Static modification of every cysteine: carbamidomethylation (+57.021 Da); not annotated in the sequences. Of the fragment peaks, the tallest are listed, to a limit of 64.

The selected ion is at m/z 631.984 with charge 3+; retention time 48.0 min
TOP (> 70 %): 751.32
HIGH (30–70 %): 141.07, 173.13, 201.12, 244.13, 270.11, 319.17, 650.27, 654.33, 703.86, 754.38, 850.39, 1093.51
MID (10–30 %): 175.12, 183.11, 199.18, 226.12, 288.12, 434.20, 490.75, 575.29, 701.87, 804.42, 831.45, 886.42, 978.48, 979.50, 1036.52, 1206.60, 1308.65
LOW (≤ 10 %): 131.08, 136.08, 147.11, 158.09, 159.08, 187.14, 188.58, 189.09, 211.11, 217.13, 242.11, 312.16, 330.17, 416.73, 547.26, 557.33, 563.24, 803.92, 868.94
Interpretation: GTEVTVTIDKVTSEDSGR (prob. 99%)
Mods: none
Elemental formula: C77H132N22O33
Calculated monoisotopic mass: 1892.9327 Da
Intensity explained: 77%
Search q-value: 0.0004
Protein: Myomesin-3 (Myom3, A2ABU4)
Taxon: Mus musculus
Measured neutral mass: 1892.930 Da
Order taken from the database: G1-T2, S16-G17
Fragment annotation:
131.08,a(2)
141.07,b(2)-H2O
158.09,y(1)-NH3
159.08,b(2)
173.13,internal VT-CO
175.12,y(1)
183.11,internal VT-H2O
189.09,internal TS
201.12,internal VT
244.13,internal DK
270.11,b(3)-H2O
288.12,b(3)
312.16,internal TEV-H2O
319.17,y(3)
330.17,internal TEV
434.20,y(4)
547.26,y(10)++
563.24,y(5)
650.27,y(6)
654.33,y(12)++
703.86,y(13)++
751.32,y(7)
754.38,y(14)++
803.92,y(15)++
804.42,y(15)++ iso1
850.39,y(8)
978.48,y(9)
1093.51,y(10)
1206.60,y(11)

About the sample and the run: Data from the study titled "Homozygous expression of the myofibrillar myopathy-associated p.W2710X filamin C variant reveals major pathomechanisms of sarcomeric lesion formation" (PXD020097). Source species: Mus musculus. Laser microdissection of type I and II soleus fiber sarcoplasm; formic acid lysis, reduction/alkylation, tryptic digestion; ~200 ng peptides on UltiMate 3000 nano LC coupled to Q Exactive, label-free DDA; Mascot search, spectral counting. Recorded for this sample: material: soleus muscle fiber sarcoplasm, laser-microdissected; extract: tryptic digest. Digestion: trypsin. Spectra from Q Exactive.